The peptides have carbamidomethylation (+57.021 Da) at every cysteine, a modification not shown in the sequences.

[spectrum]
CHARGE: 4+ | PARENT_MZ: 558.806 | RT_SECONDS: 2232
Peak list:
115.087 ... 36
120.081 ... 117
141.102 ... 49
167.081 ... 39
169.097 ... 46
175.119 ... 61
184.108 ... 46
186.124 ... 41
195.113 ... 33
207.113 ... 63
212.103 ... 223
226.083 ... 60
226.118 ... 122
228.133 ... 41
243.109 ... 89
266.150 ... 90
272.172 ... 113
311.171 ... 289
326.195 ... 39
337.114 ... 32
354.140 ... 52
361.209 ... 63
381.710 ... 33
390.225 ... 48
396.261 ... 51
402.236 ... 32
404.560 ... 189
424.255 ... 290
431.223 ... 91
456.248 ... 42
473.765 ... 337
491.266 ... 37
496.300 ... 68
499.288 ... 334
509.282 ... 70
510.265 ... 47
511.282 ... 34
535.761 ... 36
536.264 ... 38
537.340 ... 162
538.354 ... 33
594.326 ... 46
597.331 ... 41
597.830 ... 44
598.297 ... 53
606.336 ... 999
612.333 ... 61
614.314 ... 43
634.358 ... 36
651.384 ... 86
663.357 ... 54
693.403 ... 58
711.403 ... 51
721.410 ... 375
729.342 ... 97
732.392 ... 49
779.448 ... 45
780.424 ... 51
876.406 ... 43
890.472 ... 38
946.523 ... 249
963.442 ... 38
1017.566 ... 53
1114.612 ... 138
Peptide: PNVLLNQQNPPAPQPQHLAR
ID confidence: 0.99
PTMs: none
Elemental formula: C98H158N32O28
Calculated mass: 2231.1923 Da
Intensity explained: 68%
Bonds covered: 14 of 19
Protein match: Cleavage stimulation factor subunit 2 tau variant (CSTF2T, Q9H0L4)
Position in protein: 225-244
Organism: Homo sapiens
Precursor neutral mass: 2231.195 Da
Residues whose order the peaks leave open: P1-N2, P13-Q14, P15-Q16, H17-A19
Peak annotations: 141.102 int PA-CO, 169.097 int PA, 175.119 y1+, 184.108 a2+, 195.113 int PP, 212.103 b2+, 226.118 int PQ, 228.133 int LN, 243.109 int NQ, 266.150 int PPA, 311.171 b3+, 361.209 y6++, 396.261 a4+, 404.560 y11+++, 424.255 b4+, 473.765 y8++, 496.300 y4+, 509.282 y9++, 537.340 b5+, 606.336 y11++, 634.358 b6-NH3+, 651.384 b6+, 663.357 y12++, 721.410 y6+, 779.448 b7+, 890.472 b8-NH3+, 946.523 y8+, 1017.566 y9+, 1114.612 y10+

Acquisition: The sample analysed here came from Homo sapiens. Method used for fragmentation: HCD.